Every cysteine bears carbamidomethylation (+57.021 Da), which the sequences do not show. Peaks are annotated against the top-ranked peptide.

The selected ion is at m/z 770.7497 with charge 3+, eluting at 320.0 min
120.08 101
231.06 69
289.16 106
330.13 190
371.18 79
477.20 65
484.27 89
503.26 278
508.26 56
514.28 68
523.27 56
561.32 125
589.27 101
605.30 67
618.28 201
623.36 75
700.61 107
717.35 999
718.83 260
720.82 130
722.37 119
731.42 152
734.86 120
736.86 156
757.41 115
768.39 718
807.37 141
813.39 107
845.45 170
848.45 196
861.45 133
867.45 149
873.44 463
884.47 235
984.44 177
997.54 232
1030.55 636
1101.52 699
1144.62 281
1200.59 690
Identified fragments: 289.16 (y2 +NR), 503.26 (y4 +VD), 618.28 (y5 +D), 717.35 (y6 +V), 873.44 (y8 +GV), 1101.52 (y10 +NN), 1200.59 (y11 +V), 514.28 (b5), 884.47 (b8 +LEQ), 997.54 (b9 +I), 867.45 (b8-NH3), 330.13 (int. DVD)
Leading candidate: VTLEALEQIIVNNGVVDVDNR - 99%
Calculated mass: 2309.2227 Da
Share of listed intensity explained: 48%
Backbone bonds with an ion: 10 of 20
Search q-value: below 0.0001
From protein: Putative U2 small nuclear ribonucleoprotein family protein (BN1205_044490, B9QFB9)
Residues: 948-968
Observed mass: 2309.227 Da
Residues whose order the peaks leave open: V1-A5, L6-Q8, G14-V15, V18-D19, N20-R21

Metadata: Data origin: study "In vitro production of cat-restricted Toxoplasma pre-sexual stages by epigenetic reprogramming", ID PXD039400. The study covers Homo sapiens and Toxoplasma gondii RH. Sample conditions: strain: RH AP2XII-1 mAID / AP2XI-2 mAID; material: infected human foreskin fibroblast cells; genotype: AP2XII-1 and AP2XI-2 conditional double knockdown (auxin-inducible degron); treatment: indole-3-acetic acid (AP2 depletion); time: 48 h; medium: DMEM with 10% fetal bovine serum. Protease used: trypsin. Source instrument: Q Exactive HF.